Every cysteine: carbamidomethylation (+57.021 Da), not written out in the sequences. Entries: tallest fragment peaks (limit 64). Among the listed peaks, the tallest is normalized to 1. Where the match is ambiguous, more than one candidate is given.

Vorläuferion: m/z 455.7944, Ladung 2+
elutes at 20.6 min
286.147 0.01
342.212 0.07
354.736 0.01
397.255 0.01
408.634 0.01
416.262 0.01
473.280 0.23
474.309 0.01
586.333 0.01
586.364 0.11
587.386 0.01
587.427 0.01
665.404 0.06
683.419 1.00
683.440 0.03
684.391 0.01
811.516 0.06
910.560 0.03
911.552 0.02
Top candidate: VKPIGLGAR (0.99)
PTMs: none
Monoisotopic mass: 909.5760 Da
Mass error: -1.9 ppm
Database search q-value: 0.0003
Protein match: aminomethyltransferase (gcvT, A0A0H3CD57)
Order not fixed by the main ion series: L6-R9
Identified fragments:
286.147 0.01 [y(3)-NH3]
342.212 0.07 [y(7) 2+]
354.736 0.01 [none]
397.255 0.01 [none]
408.634 0.01 [none]
416.262 0.01 [y(4)]
473.280 0.23 [y(5)]
474.309 0.01 [none]
586.333 0.01 [none]
586.364 0.11 [y(6)]
587.386 0.01 [none]
587.427 0.01 [none]
665.404 0.06 [none]
683.419 1.00 [y(7)]
683.440 0.03 [none]
684.391 0.01 [none]
811.516 0.06 [y(8)]
910.560 0.03 [none]
911.552 0.02 [none]

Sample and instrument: The sample was obtained from Caulobacter vibrioides NA1000. The sample: strain: NA1000; medium: PYE. Digestion was done with trypsin. Analysis was carried out on timsTOF Pro.